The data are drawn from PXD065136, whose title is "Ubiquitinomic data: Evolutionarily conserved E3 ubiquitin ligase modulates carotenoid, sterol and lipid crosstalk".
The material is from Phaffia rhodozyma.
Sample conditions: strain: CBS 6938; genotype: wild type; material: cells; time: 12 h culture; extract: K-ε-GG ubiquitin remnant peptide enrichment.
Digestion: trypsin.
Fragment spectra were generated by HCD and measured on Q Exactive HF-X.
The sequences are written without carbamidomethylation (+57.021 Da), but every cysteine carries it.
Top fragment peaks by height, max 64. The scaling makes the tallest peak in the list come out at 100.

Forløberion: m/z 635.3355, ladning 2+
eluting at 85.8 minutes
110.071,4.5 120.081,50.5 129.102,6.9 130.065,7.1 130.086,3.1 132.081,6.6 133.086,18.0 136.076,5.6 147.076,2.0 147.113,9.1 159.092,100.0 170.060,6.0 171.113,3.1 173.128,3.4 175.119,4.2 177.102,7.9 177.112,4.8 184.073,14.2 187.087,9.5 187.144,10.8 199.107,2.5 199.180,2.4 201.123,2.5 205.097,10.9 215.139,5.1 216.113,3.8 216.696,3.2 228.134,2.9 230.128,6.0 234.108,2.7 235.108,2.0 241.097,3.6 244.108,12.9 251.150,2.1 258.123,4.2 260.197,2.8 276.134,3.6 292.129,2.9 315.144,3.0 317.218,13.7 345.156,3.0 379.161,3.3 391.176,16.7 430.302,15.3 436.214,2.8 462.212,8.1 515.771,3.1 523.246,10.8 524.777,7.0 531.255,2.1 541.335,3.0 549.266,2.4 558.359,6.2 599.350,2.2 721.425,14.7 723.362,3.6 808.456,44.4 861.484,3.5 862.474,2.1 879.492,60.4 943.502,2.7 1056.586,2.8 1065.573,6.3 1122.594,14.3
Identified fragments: [(159.092, "imm W"), (879.492, "y8"), (120.081, "imm F"), (808.456, "y7"), (391.176, "b3"), (430.302, "y4"), (721.425, "y6"), (1122.594, "y10"), (317.218, "y3"), (244.108, "internal GW"), (205.097, "b2"), (187.087, "b2-18"), (147.113, "y1"), (462.212, "b4"), (177.102, "a2"), (524.777, "y9-17^2"), (129.102, "y1-18"), (1065.573, "y9"), (558.359, "y5"), (230.128, "internal WA-28"), (136.076, "imm Y"), (258.123, "internal WA"), (216.113, "internal GW-28"), (861.484, "y8-18"), (379.161, "internal SYQ"), (130.086, "y1-17"), (171.113, "internal LG"), (541.335, "y5-17"), (315.144, "internal GWA"), (345.156, "internal WAS"), (292.129, "internal YQ"), (260.197, "y2"), (862.474, "y8-17")]
Top hit: FGWASYQLGLK
Est. probability: 99%
Lower-ranked matches: nothing close
PTMs: none; Calculated monoisotopic mass: 1268.6554 Da; Precursor error: +0.9 ppm; Bonds covered: 10 of 10; Species: Phaffia rhodozyma; Measured neutral mass: 1268.656 Da; Order not fixed by the main ion series: none